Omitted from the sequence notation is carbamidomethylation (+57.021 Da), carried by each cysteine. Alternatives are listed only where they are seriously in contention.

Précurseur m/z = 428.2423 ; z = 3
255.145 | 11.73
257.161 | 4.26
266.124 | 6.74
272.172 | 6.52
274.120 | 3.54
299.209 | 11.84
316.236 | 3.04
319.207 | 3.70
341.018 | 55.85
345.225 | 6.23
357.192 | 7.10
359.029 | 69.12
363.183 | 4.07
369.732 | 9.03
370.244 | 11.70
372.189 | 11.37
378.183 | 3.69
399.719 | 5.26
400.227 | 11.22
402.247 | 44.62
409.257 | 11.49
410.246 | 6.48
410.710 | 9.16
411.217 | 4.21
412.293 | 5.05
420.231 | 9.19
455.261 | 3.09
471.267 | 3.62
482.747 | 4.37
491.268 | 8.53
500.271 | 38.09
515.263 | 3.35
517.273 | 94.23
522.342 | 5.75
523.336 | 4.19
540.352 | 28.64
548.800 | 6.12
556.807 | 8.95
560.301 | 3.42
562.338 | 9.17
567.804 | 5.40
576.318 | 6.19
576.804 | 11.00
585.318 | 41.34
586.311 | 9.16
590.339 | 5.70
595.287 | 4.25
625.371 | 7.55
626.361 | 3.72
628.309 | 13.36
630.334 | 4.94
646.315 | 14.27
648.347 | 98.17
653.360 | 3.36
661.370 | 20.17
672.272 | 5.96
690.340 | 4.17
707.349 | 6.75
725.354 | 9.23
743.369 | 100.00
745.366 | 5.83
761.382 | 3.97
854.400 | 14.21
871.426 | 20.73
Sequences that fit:
* LGLKQPEN[Deamidated]GVAR (high, 99%)
Molecular formula: C55H95N17O18
Calculated monoisotopic mass: 1281.7041 Da
Mass error: +0.8 ppm
Backbone bonds with an ion: 9 of 11
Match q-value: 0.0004
Source protein: Carbamoyl phosphate synthase large chain (carB, Q1D6Y8)
Position in protein: 685-696
Taxon: Myxococcus xanthus
Precursor neutral mass: 1281.705 Da
Order not fixed by the main ion series: V10-R12
What each peak is:
255.145 | 11.73 (unknown)
257.161 | 4.26 (KQ internal)
266.124 | 6.74 (unknown)
272.172 | 6.52 (unknown)
274.120 | 3.54 (unknown)
299.209 | 11.84 (GLK internal)
316.236 | 3.04 (unknown)
319.207 | 3.70 (b6(2+))
341.018 | 55.85 (unknown)
345.225 | 6.23 (y3)
357.192 | 7.10 (unknown)
359.029 | 69.12 (unknown)
363.183 | 4.07 (y7-H2O(2+))
369.732 | 9.03 (unknown)
370.244 | 11.70 (LKQ internal)
372.189 | 11.37 (y7(2+))
378.183 | 3.69 (unknown)
399.719 | 5.26 (unknown)
400.227 | 11.22 (unknown)
402.247 | 44.62 (y4)
409.257 | 11.49 (unknown)
410.246 | 6.48 (unknown)
410.710 | 9.16 (unknown)
411.217 | 4.21 (unknown)
412.293 | 5.05 (b4)
420.231 | 9.19 (unknown)
455.261 | 3.09 (unknown)
471.267 | 3.62 (unknown)
482.747 | 4.37 (unknown)
491.268 | 8.53 (unknown)
500.271 | 38.09 (y9(2+))
515.263 | 3.35 (unknown)
517.273 | 94.23 (y5)
522.342 | 5.75 (b5-H2O)
523.336 | 4.19 (unknown)
540.352 | 28.64 (b5)
548.800 | 6.12 (unknown)
556.807 | 8.95 (y10(2+))
560.301 | 3.42 (unknown)
562.338 | 9.17 (unknown)
567.804 | 5.40 (unknown)
576.318 | 6.19 (y11-H2O(2+))
576.804 | 11.00 (y11-NH3(2+))
585.318 | 41.34 (y11(2+))
586.311 | 9.16 (unknown)
590.339 | 5.70 (unknown)
595.287 | 4.25 (unknown)
625.371 | 7.55 (unknown)
626.361 | 3.72 (unknown)
628.309 | 13.36 (y6-H2O)
630.334 | 4.94 (unknown)
646.315 | 14.27 (y6)
648.347 | 98.17 (unknown)
653.360 | 3.36 (unknown)
661.370 | 20.17 (unknown)
672.272 | 5.96 (unknown)
690.340 | 4.17 (unknown)
707.349 | 6.75 (unknown)
725.354 | 9.23 (y7-H2O)
743.369 | 100.00 (y7)
745.366 | 5.83 (unknown)
761.382 | 3.97 (unknown)
854.400 | 14.21 (y8-NH3)
871.426 | 20.73 (y8)

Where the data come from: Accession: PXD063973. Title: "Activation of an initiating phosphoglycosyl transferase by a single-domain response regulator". Species sampled: Myxococcus xanthus DK 1622. The sample: strain: DK1622 background; material: cells. Proteolysis: trypsin. MS instrument: Orbitrap Exploris 480 | fragmentation: HCD.